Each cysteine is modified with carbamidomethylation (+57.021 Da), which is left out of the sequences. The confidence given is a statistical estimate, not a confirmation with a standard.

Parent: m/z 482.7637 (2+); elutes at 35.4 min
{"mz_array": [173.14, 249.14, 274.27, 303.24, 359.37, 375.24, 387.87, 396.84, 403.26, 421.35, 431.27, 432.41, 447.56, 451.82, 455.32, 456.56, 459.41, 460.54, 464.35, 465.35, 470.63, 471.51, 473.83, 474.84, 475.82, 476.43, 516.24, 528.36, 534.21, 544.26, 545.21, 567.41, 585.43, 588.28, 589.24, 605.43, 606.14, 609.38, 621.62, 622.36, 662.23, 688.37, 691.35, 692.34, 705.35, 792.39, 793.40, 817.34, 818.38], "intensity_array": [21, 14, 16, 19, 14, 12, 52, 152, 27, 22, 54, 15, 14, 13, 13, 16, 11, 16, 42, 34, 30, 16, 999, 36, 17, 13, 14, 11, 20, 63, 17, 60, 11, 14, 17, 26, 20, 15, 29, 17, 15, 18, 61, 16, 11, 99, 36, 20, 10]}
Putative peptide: TATFIQQR (99%)
Formula: C42H69N13O13 | Precursor mass error: -1.0 ppm | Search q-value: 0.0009 | Precursor neutral mass: 963.513 Da | Order not shown by the fragments: T1-A2, Q6-R8
Fragment ions: b2 (173.14), y6^2+ (396.84), b4-H2O (403.26), b4 (421.35), y3 (431.27), y3 iso1 (432.41), parent-H2O^2+ (473.83), b5 (534.21), y4 (544.26), y4 iso1 (545.21), y5 (691.35), y5 iso1 (692.34), y6 (792.39), y6 iso1 (793.40)

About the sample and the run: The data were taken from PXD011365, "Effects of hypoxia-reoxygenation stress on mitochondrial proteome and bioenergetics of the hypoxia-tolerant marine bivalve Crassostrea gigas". In terms of species, the sample is from Magallana gigas. Sample conditions: material: gill mitochondria; extract: phosphoprotein-enriched mitochondrial proteins. Digestion was done with trypsin. Peptides were fragmented with CID. Fragment tolerance: 0.5 m/z.